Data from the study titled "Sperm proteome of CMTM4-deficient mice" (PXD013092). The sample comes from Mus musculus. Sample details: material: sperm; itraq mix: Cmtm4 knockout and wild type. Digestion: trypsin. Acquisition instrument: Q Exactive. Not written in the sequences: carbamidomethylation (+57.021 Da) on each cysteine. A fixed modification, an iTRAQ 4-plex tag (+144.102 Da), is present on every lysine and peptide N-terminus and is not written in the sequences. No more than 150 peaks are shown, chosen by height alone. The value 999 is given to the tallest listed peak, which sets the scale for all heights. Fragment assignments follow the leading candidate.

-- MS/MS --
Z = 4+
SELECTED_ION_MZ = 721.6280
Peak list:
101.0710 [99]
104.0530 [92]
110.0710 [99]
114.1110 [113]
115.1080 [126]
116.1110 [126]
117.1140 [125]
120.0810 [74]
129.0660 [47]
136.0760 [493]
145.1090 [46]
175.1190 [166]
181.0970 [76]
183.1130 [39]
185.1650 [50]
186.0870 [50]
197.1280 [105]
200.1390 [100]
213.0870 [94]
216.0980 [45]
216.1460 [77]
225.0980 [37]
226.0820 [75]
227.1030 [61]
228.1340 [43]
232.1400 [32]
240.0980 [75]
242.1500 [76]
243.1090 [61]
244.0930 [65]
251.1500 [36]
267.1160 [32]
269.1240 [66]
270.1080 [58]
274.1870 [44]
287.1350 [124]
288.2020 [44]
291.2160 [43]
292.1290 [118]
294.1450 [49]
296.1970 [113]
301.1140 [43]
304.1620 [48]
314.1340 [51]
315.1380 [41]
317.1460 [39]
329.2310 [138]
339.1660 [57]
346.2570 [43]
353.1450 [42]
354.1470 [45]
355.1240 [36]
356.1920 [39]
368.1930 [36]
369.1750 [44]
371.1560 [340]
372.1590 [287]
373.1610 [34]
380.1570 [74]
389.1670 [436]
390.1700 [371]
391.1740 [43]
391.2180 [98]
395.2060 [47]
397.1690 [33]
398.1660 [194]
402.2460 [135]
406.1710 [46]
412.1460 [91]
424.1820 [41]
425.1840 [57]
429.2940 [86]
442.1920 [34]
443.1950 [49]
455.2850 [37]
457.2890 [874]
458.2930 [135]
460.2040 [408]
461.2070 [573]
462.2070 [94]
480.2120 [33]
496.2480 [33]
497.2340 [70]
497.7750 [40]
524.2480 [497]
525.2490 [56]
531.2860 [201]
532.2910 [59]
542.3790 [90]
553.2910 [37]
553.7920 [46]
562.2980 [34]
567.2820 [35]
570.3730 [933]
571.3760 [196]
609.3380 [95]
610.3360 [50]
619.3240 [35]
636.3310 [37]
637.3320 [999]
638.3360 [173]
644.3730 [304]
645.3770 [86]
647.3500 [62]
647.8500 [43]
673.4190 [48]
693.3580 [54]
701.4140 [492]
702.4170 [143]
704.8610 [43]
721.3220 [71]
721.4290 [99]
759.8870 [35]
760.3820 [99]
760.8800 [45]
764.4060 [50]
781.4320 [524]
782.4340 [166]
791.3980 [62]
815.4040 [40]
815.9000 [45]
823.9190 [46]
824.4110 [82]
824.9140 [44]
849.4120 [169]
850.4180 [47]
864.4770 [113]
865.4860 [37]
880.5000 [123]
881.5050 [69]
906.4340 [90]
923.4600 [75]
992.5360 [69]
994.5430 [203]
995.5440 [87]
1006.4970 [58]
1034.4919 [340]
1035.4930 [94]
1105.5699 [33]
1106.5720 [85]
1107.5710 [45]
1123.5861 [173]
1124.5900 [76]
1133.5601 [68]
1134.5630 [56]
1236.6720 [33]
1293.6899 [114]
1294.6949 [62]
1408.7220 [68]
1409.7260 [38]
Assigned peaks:
175.12,y1 +R
274.19,y2 +V
402.25,y3 +Q
531.29,y4 +E
644.37,y5 +L
781.43,y6 +H
391.22,y6²⁺
880.50,y7 +V
994.54,y8 +N
497.78,y8²⁺
1123.59,y9 +E
562.30,y9²⁺
1236.67,y10 +L
1293.69,y11 +G
647.35,y11²⁺
1408.72,y12 +D
704.86,y12²⁺
216.15,b1 +A
329.23,b2 +I
457.29,b3 +Q
570.37,b4 +I
701.41,b5 +M
864.48,b6 +Y
992.54,b7 +Q
1106.57,b8 +N
764.41,y6-NH3
1105.57,y9-H2O
553.29,y9-H2O²⁺
759.89,y13-H2O²⁺
760.38,y13-NH3²⁺
823.92,y14-H2O²⁺
824.41,y14-NH3²⁺
429.29,a3
542.38,a4
673.42,a5
200.14,internal NL-CO
216.10,internal QD-CO
228.13,internal NL
242.15,internal IQ
243.11,internal QN
244.09,internal QD
251.15,internal HL
292.13,internal YQ
301.11,internal QDG
356.19,internal QNL
406.17,internal YQN
101.07,Q immonium
104.05,M immonium
110.07,H immonium
136.08,Y immonium
145.11,whole tag
114.11,reporter ion
115.11,reporter ion
116.11,reporter ion
117.11,reporter ion
458.29,b3 isotope
532.29,y4 isotope
553.79,y9-H2O²⁺ isotope
571.38,b4 isotope
645.38,y5 isotope
647.85,y11²⁺ isotope
702.42,b5 isotope
760.88,y13-NH3²⁺ isotope
782.43,y6 isotope
824.91,y14-NH3²⁺ isotope
865.49,b6 isotope
881.51,y7 isotope
995.54,y8 isotope
1107.57,b8 isotope
1124.59,y9 isotope
1294.69,y11 isotope
1409.73,y12 isotope
Suggested sequence: AIQIMYQNLQQDGLENVHLEQVR
Posterior probability: 0.99
Explained intensity: 52%; Cleavages seen: 20 of 22; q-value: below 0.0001; Source protein: Carboxypeptidase Q (Cpq, Q9WVJ3); Location: 85-107; Order not shown by the fragments: L9-Q11